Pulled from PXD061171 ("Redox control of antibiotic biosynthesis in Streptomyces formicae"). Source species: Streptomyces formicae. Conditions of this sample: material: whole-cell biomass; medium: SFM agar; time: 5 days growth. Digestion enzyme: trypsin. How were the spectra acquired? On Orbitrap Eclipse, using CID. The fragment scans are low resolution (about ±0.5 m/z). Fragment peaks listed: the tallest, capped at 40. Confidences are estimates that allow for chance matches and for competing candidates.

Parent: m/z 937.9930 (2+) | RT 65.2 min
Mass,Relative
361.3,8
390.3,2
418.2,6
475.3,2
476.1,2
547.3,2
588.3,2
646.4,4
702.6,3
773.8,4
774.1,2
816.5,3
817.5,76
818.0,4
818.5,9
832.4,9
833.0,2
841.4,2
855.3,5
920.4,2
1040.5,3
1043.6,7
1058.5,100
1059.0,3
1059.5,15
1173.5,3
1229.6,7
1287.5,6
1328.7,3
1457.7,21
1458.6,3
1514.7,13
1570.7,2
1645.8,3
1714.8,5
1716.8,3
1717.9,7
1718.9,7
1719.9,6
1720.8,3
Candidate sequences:
1. (+304.21)-IGLNDPEGEVADVSR 99%
Mods: a TMTpro tag on the N-terminus
Elemental formula: C73[13C]7H132N20[15N]2O29
Intensity explained: 76%
Backbone bonds with an ion: 10 of 14
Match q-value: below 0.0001
Protein match: Methionine ABC transporter ATP-binding protein (KY5_2879c, A0A291Q8T1)
Species: Streptomyces formicae
Residues whose order the peaks leave open: P6-E7, G8-E9, V13-R15
Interpreted peaks:
ion	m/z
y3	361.3
a1	390.3
b1	418.2
b2	475.3
y4	476.1
y5	547.3
b3	588.3
y6	646.4
b4	702.6
b5	817.5
y8	832.4
y10-H2O	1040.5
b7	1043.6
y10	1058.5
y11	1173.5
b9	1229.6
y12	1287.5
b10	1328.7
y14	1457.7
y14 13C	1458.6
b12	1514.7